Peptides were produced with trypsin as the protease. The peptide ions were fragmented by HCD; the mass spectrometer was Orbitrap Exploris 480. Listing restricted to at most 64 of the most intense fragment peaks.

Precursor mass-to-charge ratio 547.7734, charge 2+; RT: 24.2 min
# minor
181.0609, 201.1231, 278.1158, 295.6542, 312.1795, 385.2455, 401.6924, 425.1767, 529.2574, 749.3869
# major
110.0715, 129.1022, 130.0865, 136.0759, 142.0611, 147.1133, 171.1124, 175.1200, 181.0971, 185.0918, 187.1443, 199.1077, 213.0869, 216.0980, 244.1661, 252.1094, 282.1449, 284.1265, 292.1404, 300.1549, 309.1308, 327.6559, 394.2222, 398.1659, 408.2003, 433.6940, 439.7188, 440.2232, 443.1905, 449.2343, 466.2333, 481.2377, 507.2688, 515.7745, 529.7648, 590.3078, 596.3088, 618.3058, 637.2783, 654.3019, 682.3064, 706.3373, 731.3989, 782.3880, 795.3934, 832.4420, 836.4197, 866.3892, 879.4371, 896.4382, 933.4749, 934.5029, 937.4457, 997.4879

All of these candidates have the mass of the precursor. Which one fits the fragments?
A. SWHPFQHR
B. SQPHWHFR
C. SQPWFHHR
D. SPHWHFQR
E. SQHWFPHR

Answer: C, SQPWFHHR. b and y ions matched to peaks: 2 for A, 5 for B, 8 for C, 2 for D and 5 for E.

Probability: 90%
Fragment matches: 110.0715 -> H immonium, 175.1200 -> y(1), 216.0980 -> b(2), 312.1795 -> y(2), 440.2232 -> y(6)++, 449.2343 -> y(3), 596.3088 -> y(4), 782.3880 -> y(5), 879.4371 -> y(6)
Probably co-isolated: PTTLSETM(ox)AK/2 at m/z 547.77, with 147.1133 -> y(1), 199.1077 -> b(2), 300.1549 -> b(3), 466.2333 -> y(4), 682.3064 -> y(6), 795.3934 -> y(7), 896.4382 -> y(8), 997.4879 -> y(9)